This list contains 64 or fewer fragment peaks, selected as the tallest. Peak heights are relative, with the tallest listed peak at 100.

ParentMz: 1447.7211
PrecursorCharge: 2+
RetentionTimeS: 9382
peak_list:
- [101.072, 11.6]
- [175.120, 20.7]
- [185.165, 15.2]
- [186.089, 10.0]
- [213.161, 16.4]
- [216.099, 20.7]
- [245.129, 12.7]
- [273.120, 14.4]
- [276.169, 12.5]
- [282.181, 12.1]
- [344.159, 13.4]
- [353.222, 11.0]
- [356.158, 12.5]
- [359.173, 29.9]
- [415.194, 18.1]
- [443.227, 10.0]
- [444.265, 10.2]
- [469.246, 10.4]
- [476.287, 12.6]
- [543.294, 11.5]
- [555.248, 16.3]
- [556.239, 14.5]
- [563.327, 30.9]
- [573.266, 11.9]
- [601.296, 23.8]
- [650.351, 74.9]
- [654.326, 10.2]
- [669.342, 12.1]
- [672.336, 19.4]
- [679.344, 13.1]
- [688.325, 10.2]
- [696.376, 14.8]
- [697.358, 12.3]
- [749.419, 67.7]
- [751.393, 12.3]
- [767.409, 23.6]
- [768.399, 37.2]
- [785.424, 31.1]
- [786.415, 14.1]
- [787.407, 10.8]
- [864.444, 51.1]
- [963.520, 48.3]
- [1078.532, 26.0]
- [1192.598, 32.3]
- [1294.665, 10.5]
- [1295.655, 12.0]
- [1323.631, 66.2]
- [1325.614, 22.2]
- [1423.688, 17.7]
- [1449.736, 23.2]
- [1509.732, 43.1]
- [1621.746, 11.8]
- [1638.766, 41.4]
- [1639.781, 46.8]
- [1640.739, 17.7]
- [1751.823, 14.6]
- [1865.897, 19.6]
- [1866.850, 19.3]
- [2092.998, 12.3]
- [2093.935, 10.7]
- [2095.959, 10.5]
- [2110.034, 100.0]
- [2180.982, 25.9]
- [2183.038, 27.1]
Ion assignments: 2110.034 [y19], 650.351 [y6], 749.419 [y7], 1323.631 [y12], 864.444 [y8], 963.520 [y9], 1639.781 [y15 13C], 1509.732 [y14], 1638.766 [y15], 768.399 [b8-NH3], 1192.598 [y11], 785.424 [b8], 563.327 [y5], 359.173 [PFN internal], 1078.532 [y10], 767.409 [b8-H2O], 175.120 [y1], 216.099 [NT internal], 1865.897 [y17], 415.194 [ANTQ internal], 213.161 [b2], 185.165 [a2], 696.376 [b7-H2O], 273.120 [SAN internal], 344.159 [NTQ internal], 245.129 [PF internal], 476.287 [y4], 276.169 [y2], 697.358 [b7-NH3], 2092.998 [y19-NH3], 282.181 [b3-H2O], 1621.746 [y15-NH3], 101.072 [imm Q], 353.222 [b4-H2O], 186.089 [AN internal]
Proposed sequence: VLSANTQAPFNIESVMNDVDVSSSLTR (99%)
Modifications: none | Molecular formula: C122H200N34O45S | Precursor error: +5.1 ppm | Matched intensity: 70% | Bond coverage: 16 of 26 | Source protein: Heat shock protein homolog SSE1 (MSI3, Q96VB9) | Position in protein: 277-303 | Observed mass: 2893.428 Da | Order not shown by the fragments: V1-L2, S3-A8, P9-F10, N11-I12, S14-V15, S24-L25

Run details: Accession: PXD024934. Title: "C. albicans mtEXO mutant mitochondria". Sample source (organism): Candida albicans. Proteins were proteolysed with trypsin. MS2 spectra: HCD, acquired on LTQ Orbitrap Elite.